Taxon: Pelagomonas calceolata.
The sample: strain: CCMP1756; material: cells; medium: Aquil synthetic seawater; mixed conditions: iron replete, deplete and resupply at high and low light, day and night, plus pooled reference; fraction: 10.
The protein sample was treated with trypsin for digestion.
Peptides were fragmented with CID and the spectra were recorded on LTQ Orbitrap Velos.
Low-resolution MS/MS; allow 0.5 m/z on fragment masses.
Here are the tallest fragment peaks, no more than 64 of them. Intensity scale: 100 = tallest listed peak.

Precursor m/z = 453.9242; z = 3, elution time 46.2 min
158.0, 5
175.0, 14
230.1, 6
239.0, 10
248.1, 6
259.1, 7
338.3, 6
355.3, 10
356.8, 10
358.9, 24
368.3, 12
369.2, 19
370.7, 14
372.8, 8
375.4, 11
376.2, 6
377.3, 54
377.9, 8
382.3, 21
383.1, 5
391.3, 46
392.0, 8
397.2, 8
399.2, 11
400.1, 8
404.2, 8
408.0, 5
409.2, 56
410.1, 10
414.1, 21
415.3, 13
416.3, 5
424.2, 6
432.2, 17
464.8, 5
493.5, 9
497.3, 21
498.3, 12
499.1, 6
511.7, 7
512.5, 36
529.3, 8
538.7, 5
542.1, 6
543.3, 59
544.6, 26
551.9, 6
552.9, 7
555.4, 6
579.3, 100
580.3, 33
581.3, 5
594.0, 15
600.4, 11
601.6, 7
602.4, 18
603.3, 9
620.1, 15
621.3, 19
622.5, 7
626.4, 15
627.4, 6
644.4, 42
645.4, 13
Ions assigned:
* 175.0 = y1
* 432.2 = y4
* 579.3 = y5
* 358.9 = y6++
* 409.2 = y7++
* 543.3 = b3
* 644.4 = b4
* 391.3 = b5++
* 493.5 = b7++
* 158.0 = y1-NH3
* 259.1 = y2-NH3
* 626.4 = b4-H2O
* 382.3 = b5-H2O++
* 580.3 = y5 iso1
* 627.4 = b4-H2O iso1
* 645.4 = b4 iso1
Best match: [TMT6plex]-LAETHFGVTR
P(correct): 0.99
Modified residues: a TMT 6/10/11-plex tag on the N-terminus
Calculated monoisotopic mass: 1358.7509 Da
Mass error: -0.1 ppm
Explained intensity: 46%
Cleavages seen: 6 of 9
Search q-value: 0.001
Source protein: PABS domain-containing protein (PECAL_4P21680, A0A8J2X1I6)
Location: 142-151
Organism: Pelagomonas calceolata
Residues whose order the peaks leave open: L1-E3, V8-T9